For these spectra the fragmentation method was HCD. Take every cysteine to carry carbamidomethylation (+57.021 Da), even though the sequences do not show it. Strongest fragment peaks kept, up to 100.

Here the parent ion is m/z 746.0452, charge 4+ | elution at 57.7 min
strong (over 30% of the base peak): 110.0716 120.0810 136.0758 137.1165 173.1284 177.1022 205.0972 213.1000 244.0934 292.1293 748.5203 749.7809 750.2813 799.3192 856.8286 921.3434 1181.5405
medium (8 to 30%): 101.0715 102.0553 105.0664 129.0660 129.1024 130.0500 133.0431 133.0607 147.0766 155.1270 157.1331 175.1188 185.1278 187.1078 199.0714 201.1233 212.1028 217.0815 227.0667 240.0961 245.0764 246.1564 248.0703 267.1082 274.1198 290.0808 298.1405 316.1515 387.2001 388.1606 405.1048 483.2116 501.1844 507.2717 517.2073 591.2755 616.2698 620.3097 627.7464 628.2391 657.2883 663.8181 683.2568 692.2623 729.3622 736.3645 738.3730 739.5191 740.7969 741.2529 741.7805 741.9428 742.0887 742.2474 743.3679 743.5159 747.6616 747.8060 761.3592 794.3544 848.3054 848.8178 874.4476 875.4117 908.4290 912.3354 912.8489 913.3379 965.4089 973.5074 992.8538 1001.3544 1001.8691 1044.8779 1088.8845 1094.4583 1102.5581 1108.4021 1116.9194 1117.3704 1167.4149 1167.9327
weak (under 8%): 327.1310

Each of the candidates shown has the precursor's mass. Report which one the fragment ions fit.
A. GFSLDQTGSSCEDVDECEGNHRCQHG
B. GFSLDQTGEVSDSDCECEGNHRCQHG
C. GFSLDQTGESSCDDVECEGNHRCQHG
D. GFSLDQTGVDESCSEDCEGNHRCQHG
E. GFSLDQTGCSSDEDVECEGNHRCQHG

Selected: A, GFSLDQTGSSCEDVDECEGNHRCQHG. b and y ions with a match: 19 for A, 13 for B, 15 for C, 13 for D and 15 for E.

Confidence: 99%
Fragment annotation:
  177.1022 a2
  120.0810 immonium F
  750.2813 y12++ isotope
  749.7809 y12++
  110.0716 immonium H
  856.8286 y14++
  205.0972 b2
  173.1284 internal SL-CO
  921.3434 y15++
  292.1293 b3
  244.0934 internal DQ
  799.3192 y13++
  213.1000 y2
  133.0431 immonium C(cam)
  101.0715 immonium Q
  274.1198 b3-H2O
  692.2623 y11++
  627.7464 y10++
  201.1233 internal SL
  965.4089 y8
  1001.3544 y16++
  102.0553 immonium E
  316.1515 internal SLD
  657.2883 y5
  741.2529 y12-NH3++
  912.8489 y15-NH3++
  683.2568 y11-H2O++
  1116.9194 y19++
  227.0667 internal ED-H2O
  794.3544 y6
  245.0764 internal ED
  1044.8779 y17++
  912.3354 y15-H2O++
  741.7805 p-NH3++++
  1094.4583 y9
  1108.4021 y19-NH3++
  405.1048 internal CED
  248.0703 internal SC
  1167.4149 y20++
  483.2116 y8++
  992.8538 y16-NH3++
  848.3054 y14-NH3++
  501.1844 y4
  387.2001 b4-H2O
  290.0808 internal CE
  298.1405 internal SLD-H2O
  217.0815 internal ED-CO